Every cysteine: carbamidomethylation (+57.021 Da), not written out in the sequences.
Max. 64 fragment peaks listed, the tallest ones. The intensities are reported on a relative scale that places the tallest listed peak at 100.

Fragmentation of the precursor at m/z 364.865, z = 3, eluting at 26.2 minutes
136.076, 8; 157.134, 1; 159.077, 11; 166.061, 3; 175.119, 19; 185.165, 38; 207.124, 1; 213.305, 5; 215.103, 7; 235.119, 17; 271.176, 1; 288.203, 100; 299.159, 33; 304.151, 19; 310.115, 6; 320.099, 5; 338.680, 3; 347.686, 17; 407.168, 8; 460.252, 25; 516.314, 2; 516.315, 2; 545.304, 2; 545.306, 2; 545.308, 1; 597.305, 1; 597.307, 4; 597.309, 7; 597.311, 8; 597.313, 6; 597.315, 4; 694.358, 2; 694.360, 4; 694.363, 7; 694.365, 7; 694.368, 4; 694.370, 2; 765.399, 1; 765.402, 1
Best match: VLDAPHGDLR
Certainty: very high, 98%
Mods: none | Share of listed intensity explained: 72% | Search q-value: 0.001 | Order not shown by the fragments: V1-D3, G7-D8
Marked peaks:
y(1) +R 175.119
y(2) +L 288.203
y(4) +GD 460.252
y(5) +H 597.311
y(5)++ 299.159
y(6) +P 694.363
y(6)++ 347.686
y(7) +A 765.399
y(2)-NH3 271.176
y(6)-H2O++ 338.680
a(2) 185.165
int PH-CO 207.124
int PH 235.119
int HGD 310.115
int PHGD 407.168

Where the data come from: Digested with trypsin. The instrument was Q Exactive HF.